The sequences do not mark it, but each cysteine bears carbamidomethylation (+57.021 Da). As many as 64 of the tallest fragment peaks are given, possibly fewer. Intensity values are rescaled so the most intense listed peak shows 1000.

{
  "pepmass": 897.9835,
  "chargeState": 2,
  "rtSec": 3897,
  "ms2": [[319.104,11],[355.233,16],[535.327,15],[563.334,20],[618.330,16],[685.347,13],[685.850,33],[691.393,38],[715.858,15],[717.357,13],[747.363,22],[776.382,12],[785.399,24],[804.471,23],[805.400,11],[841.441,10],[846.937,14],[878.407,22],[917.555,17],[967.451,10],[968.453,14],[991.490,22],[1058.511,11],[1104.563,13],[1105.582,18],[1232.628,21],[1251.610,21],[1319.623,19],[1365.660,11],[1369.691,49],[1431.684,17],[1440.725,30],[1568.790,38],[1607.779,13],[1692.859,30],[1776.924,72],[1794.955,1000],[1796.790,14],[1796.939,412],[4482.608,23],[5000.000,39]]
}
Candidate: LLQAHQLIMEIENSR [0.99]
Molecular formula: C77H131N23O24S; Precursor mass error: +3.7 ppm; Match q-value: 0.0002; Precursor neutral mass: 1793.952 Da
Marked peaks: y5 (618.330) | y6 (747.363) | y7 (878.407) | y8 (991.490) | y9 (1104.563) | y10 (1232.628) | y11 (1369.691) | y11²⁺ (685.347) | y12 (1440.725) | y13 (1568.790) | y14²⁺ (841.441) | b3 (355.233) | b5 (563.334) | b6 (691.393) | b7 (804.471) | b8 (917.555) | y13-NH3²⁺ (776.382) | prec (1794.955)

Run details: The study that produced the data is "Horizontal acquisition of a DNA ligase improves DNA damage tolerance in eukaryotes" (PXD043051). The origin of the sample is Adineta vaga. Sample conditions: material: whole animal soluble protein extract. Digested with trypsin. Spectrometer: timsTOF Pro.